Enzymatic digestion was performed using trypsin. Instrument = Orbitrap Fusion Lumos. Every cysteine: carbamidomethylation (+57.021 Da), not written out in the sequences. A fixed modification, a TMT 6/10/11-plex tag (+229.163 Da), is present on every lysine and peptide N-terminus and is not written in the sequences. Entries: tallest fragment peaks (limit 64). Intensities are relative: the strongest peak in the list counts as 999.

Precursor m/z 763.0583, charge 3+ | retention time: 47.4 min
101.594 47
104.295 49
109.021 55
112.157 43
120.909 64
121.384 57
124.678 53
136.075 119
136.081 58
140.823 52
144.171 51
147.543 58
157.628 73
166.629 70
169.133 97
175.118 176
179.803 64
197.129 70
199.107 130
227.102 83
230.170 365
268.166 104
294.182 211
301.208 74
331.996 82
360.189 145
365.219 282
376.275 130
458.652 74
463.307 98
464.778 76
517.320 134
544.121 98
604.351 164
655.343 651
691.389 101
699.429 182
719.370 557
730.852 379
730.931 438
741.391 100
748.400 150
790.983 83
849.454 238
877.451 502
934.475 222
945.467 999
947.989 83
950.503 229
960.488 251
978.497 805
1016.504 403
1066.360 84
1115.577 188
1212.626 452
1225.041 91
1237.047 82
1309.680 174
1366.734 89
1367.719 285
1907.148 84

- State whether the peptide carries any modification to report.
  No reportable modification.

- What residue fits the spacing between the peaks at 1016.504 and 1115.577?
  A difference of 99.073 is observed; it matches valine (V), residue mass 99.068.

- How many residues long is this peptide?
  It has 21 residues.

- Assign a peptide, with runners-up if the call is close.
  SSISSGETPPVAPEPTGTSTR
Estimated probability: 99%

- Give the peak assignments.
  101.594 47 unknown
104.295 49 unknown
109.021 55 unknown
112.157 43 unknown
120.909 64 unknown
121.384 57 unknown
124.678 53 unknown
136.075 119 unknown
136.081 58 unknown
140.823 52 unknown
144.171 51 unknown
147.543 58 unknown
157.628 73 unknown
166.629 70 unknown
169.133 97 internal PV-CO
175.118 176 y1
179.803 64 unknown
197.129 70 internal PV
199.107 130 internal TP
227.102 83 internal PE
230.170 365 cleaved tag
268.166 104 internal PVA
294.182 211 internal PPV
301.208 74 unknown
331.996 82 unknown
360.189 145 y7 2+
365.219 282 internal PPVA
376.275 130 unknown
458.652 74 unknown
463.307 98 unknown
464.778 76 unknown
517.320 134 b3
544.121 98 unknown
604.351 164 b4
655.343 651 y13 2+
691.389 101 b5
699.429 182 unknown
719.370 557 y7
730.852 379 unknown
730.931 438 unknown
741.391 100 unknown
748.400 150 b6
790.983 83 unknown
849.454 238 a7
877.451 502 b7
934.475 222 unknown
945.467 999 y9
947.989 83 unknown
950.503 229 a8
960.488 251 b8-H2O
978.497 805 b8
1016.504 403 y10
1066.360 84 unknown
1115.577 188 y11
1212.626 452 y12
1225.041 91 unknown
1237.047 82 unknown
1309.680 174 y13
1366.734 89 unknown
1367.719 285 unknown
1907.148 84 unknown

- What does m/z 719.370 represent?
  The identity of the m/z 719.370 peak is y7: the last 7 residues (PTGTSTR), charge 1+.